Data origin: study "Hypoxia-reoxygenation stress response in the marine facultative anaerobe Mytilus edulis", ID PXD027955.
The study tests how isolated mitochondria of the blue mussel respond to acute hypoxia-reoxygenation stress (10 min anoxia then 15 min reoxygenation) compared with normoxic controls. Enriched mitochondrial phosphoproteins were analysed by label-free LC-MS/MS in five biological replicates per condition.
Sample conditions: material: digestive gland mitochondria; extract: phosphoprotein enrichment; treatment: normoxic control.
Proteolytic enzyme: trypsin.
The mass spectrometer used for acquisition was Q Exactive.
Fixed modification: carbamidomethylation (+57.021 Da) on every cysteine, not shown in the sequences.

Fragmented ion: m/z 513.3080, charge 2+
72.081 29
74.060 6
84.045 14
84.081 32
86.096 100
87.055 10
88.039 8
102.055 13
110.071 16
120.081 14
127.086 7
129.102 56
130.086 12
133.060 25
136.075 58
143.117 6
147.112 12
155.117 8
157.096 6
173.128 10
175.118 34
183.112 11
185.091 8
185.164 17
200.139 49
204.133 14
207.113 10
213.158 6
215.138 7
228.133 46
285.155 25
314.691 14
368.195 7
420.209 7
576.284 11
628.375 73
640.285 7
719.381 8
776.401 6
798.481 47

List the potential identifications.
NIGIPIKDR, probability 95%

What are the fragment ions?
84.081 (immonium K-NH3); 86.096 (immonium L/I); 87.055 (a1); 88.039 (immonium D); 175.118 (y1); 200.139 (a2); 228.133 (b2); 285.155 (b3); 314.691 (y5++); 628.375 (y5); 798.481 (y7)

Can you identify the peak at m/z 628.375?
The peak at m/z 628.375 is assigned to y5, which represents the last 5 residues (PIKDR), charge 1+.

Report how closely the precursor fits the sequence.
Against the calculated m/z of 513.3087, the error is -1.4 ppm.